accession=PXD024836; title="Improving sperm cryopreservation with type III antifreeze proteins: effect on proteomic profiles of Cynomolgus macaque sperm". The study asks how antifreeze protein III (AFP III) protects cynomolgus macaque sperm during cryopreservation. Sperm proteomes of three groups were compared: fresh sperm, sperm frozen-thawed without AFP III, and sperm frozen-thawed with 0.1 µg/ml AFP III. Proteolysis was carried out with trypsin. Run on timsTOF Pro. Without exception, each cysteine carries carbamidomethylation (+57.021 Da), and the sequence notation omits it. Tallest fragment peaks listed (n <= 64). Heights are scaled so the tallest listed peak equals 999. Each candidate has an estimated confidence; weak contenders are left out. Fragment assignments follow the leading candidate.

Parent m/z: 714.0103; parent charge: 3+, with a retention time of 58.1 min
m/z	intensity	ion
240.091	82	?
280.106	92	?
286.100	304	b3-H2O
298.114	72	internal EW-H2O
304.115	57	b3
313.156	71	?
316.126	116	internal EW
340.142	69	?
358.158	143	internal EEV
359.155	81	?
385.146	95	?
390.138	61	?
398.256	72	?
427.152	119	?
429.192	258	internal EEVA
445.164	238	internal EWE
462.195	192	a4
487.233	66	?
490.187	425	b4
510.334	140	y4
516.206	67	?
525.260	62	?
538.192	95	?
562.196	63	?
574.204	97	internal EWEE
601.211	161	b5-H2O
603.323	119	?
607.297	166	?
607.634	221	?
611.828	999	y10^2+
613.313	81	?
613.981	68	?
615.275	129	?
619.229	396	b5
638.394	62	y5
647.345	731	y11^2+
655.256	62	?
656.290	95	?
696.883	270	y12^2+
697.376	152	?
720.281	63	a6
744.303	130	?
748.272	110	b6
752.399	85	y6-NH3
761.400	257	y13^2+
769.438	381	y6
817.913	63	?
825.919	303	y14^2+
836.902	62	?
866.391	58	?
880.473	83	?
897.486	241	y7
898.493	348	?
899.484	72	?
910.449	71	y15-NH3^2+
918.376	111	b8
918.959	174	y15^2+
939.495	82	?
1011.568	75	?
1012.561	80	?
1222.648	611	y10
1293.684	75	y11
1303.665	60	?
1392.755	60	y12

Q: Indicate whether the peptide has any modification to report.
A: None.

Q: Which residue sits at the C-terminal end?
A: K (lysine).

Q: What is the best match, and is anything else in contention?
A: SSEWEEVAPDIQMQLLHK
Est. probability: 99%

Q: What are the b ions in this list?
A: b3, b4, b5, b6 and b8.

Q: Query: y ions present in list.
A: y4, y5, y6, y7, y10, y11, y12, y13, y14 and y15.

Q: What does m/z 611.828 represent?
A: At m/z 611.828 the ion is y10^2+, which denotes the last 10 residues (PDIQMQLLHK), charge 2+.

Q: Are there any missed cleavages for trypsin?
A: Count: 0.